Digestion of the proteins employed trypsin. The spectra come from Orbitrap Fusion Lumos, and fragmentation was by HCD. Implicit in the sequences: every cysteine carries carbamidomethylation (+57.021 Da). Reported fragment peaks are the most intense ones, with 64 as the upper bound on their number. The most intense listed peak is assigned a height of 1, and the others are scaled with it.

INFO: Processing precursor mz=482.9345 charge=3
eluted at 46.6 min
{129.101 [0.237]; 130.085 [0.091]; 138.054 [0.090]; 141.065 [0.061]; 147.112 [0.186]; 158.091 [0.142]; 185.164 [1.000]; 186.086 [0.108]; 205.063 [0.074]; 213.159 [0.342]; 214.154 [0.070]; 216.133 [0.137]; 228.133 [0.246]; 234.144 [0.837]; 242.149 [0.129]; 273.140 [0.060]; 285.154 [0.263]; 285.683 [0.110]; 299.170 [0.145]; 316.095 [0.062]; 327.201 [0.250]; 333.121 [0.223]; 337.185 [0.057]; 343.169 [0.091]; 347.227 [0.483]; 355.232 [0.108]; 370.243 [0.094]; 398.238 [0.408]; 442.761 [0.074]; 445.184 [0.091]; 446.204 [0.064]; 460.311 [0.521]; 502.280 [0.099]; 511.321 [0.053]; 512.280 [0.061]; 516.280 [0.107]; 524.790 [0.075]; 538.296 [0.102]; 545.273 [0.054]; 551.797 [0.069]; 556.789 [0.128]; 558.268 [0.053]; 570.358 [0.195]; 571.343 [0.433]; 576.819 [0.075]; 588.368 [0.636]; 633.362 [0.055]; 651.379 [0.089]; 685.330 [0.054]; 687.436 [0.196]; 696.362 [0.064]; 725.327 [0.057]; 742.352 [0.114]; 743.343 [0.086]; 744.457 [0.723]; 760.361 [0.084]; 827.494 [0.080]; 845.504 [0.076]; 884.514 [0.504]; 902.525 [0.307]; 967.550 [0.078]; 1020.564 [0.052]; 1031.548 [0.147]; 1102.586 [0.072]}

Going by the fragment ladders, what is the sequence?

Since the precursor at m/z 482.9345 has charge 3+, its neutral mass is 1445.782 Da.

y ions, from the C-terminus, starting at water plus a proton (19.018):
y1 147.112: +128.094 = K
y2 234.144: +87.032 = S
y3 347.227: +113.083 = L/I
y4 460.311: +113.084 = L/I
y5 588.368: +128.057 = Q
y6 687.436: +99.068 = V
y7 744.457: +57.021 = G
y8 845.504: +101.047 = T
y9 902.525: +57.021 = G
Difference between MH+ and the last y ion: 544.26 = a gap, left open

Reading from the N-terminal end, the b series starts at a proton (1.007):
b2 213.159: +212.152 = a gap, perhaps L/I + V
b3 327.201: +114.042 = N
b4 398.238: +71.037 = A
b5 545.273: +147.035 = M(+15.99)
b ion 760.361: +215.088 = a gap, perhaps N + T, or Q + S

These singly charged ions give only part of the sequence: {212.152}NAM[+15.9949]GTGVQLLSK. L is written for L/I.

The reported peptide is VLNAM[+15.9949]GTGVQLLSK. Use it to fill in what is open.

212.152: VL, 212.152 by calculation
Its calculated mass is 1445.791 Da, and the precursor gives 1445.782.

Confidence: 99%
Assigned peaks: 147.112 is y1 | 234.144 is y2 | 347.227 is y3 | 460.311 is y4 | 588.368 is y5 | 687.436 is y6 | 744.457 is y7 | 845.504 is y8 | 902.525 is y9 | 213.159 is b2 | 327.201 is b3 | 398.238 is b4 | 545.273 is b5 | 760.361 is b8 | 129.101 is y1-H2O | 130.085 is y1-NH3 | 216.133 is y2-H2O | 570.358 is y5-H2O | 571.343 is y5-NH3 | 285.683 is y5-H2O^2+ | 827.494 is y8-H2O | 884.514 is y9-H2O | 442.761 is y9-H2O^2+ | 1031.548 is y10-H2O | 516.280 is y10-H2O^2+ | 1102.586 is y11-H2O | 551.797 is y11-H2O^2+ | 538.296 is b6-CH4SO | 685.330 is b7-H2O | 696.362 is b8-CH4SO | 742.352 is b8-H2O | 743.343 is b8-NH3 | 185.164 is a2 | 370.243 is a4 | 158.091 is int. NA-CO | 186.086 is int. NA | 205.063 is int. M[+15.9949]G | 214.154 is int. QL-CO | 228.133 is int. LN | 242.149 is int. QL | 285.154 is int. GVQ | 299.170 is int. LNA | 333.121 is int. NAM[+15.9949] | 355.232 is int. QLL | 446.204 is int. LNAM[+15.9949]